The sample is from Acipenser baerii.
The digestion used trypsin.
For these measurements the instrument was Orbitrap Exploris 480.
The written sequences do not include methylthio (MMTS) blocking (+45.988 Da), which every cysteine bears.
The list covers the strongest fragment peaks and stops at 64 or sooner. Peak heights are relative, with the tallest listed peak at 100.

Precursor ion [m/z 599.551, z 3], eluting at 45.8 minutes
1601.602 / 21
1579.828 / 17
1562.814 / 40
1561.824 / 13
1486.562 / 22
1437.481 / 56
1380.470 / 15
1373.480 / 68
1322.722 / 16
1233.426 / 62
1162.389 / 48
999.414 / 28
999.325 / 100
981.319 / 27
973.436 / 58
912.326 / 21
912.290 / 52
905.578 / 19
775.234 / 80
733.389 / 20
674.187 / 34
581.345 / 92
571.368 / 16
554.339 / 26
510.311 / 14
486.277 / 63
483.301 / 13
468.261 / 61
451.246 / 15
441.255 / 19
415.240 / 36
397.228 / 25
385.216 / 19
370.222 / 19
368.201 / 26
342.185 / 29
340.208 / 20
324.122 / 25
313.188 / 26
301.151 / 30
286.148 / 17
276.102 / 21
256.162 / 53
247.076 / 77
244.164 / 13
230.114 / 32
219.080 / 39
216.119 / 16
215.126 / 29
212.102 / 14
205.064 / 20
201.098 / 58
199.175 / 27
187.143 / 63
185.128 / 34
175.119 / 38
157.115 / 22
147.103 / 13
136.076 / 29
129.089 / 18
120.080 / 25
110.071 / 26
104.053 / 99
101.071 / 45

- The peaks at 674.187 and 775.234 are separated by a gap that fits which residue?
  The difference is 101.047, which corresponds to threonine (T), residue mass 101.048.

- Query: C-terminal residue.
  Arginine (R)

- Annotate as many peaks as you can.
    104.053 immonium M
  110.071 immonium H
  136.076 immonium Y
  175.119 y1
  219.080 a2
  247.076 b2
  276.102 int GM(+15.99)A
  674.187 y5
  775.234 y6
  912.290 y7
  981.319 y8-18
  999.325 y8
  1162.389 y9
  1233.426 y10
  1373.480 y12-64
  1380.470 y11
  1437.481 y12
  1486.562 y13-64
  1601.602 y14-64

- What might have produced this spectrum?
  1. MDIGM(+15.99)AYSHTCSNCR, fairly high, 95%